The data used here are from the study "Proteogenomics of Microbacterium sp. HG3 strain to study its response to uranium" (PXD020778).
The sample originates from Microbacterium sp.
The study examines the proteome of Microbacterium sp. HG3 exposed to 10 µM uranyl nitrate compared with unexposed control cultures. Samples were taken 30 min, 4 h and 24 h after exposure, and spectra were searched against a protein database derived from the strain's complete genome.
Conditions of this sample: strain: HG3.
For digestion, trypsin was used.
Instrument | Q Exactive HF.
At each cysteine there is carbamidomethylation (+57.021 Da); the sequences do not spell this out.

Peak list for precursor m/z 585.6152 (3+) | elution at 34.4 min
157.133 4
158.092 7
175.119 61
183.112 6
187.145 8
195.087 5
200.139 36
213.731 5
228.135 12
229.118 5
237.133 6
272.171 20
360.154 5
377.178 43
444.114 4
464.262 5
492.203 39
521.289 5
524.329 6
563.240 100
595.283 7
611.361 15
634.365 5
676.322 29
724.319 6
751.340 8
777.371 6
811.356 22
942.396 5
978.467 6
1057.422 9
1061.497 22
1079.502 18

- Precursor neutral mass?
  Subtract 1.00728 from the m/z and multiply the result by 3: 1753.824 Da.

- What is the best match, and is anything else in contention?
  NIVHGINDDTIADSDR
Estimated probability: 0.99
Could also be: nothing close

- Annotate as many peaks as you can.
  158.09 y1-17, 175.12 y1, 195.09 int(HG), 200.14 a2, 228.14 b2, 237.13 int(VH), 360.15 y3-17, 377.18 y3, 464.26 b4, 492.20 y4, 521.29 b5, 563.24 y5, 634.37 b6, 676.32 y6, 777.37 y7, 978.47 b9, 1061.50 b10-18, 1079.50 b10

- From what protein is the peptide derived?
  Glyceraldehyde-3-phosphate dehydrogenase (NMQ05_12475, A0ACD4B3L6, Microbacterium maritypicum), residues 263 to 278.

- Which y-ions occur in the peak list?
  y1, y3, y4, y5, y6 and y7.